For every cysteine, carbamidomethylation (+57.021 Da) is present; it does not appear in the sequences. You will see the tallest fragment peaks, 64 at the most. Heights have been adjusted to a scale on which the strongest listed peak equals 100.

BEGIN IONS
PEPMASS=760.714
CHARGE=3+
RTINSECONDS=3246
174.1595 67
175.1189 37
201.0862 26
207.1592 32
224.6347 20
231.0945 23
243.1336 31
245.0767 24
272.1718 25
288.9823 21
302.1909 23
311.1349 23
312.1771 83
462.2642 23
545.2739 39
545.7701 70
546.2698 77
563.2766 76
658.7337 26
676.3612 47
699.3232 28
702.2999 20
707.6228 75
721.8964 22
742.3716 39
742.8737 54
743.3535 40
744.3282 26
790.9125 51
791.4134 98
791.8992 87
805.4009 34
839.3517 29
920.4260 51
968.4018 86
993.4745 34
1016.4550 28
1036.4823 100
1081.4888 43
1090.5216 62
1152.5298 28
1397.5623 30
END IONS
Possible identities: {"AEEQQLPPPLSPPSPSTPN(+0.98)HR": 0.85}
Modified residues: deamidation on N19; Formula: C99H154N28O34; Source protein: Myosin phosphatase Rho-interacting protein (MPRIP, Q6WCQ1); Observed mass: 2279.120 Da
Assigned peaks: 175.1189 (y1), 201.0862 (b2), 312.1771 (y2), 545.7701 (y10^2+), 546.2698 (y10^2+ iso1), 699.3232 (b6), 742.8737 (y14^2+), 791.4134 (y15^2+), 993.4745 (y9), 1090.5216 (y10)

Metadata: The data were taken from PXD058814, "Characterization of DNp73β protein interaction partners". Taxonomy: Homo sapiens. Recorded for this sample: strain: Saos-2; material: cells; extract: co-immunoprecipitate. The enzyme used for digestion was trypsin. These are HCD spectra acquired on Q Exactive HF.